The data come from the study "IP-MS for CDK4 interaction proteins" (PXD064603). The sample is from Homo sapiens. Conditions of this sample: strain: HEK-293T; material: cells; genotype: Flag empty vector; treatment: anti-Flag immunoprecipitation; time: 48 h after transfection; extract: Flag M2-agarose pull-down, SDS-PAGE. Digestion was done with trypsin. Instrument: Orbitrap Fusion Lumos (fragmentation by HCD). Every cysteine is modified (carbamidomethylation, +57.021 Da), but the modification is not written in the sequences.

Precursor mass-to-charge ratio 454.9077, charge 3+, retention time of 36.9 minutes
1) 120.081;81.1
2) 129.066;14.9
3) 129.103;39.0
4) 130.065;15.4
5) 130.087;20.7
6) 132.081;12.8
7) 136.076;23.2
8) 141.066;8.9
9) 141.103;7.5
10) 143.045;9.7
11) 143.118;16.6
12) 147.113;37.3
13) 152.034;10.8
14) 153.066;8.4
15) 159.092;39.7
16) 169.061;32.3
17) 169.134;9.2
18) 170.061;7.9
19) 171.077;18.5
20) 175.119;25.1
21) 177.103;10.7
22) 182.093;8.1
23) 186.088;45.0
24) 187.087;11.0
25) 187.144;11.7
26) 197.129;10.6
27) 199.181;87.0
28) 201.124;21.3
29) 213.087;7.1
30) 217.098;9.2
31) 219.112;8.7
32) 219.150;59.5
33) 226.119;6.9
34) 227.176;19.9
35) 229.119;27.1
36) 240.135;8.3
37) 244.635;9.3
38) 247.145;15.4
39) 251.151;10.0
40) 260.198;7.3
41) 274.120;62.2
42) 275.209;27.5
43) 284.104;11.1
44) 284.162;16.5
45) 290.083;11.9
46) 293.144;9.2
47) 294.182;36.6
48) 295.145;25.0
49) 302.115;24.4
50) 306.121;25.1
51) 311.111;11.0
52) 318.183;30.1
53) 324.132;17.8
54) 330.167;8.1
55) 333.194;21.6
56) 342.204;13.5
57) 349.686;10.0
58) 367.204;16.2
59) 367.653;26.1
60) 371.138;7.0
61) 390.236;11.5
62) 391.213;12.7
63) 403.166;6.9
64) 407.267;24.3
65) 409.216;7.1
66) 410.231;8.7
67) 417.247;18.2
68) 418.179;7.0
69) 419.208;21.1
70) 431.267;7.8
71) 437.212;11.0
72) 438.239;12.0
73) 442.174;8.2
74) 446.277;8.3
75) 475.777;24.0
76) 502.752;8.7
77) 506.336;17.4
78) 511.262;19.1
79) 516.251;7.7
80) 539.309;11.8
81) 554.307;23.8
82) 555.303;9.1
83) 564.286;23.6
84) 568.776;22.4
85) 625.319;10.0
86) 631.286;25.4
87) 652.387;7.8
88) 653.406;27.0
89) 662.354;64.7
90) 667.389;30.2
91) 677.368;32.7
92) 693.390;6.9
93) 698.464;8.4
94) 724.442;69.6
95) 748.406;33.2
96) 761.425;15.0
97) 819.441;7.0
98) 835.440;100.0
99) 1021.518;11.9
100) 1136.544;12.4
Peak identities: -
Ranked matches: no confident match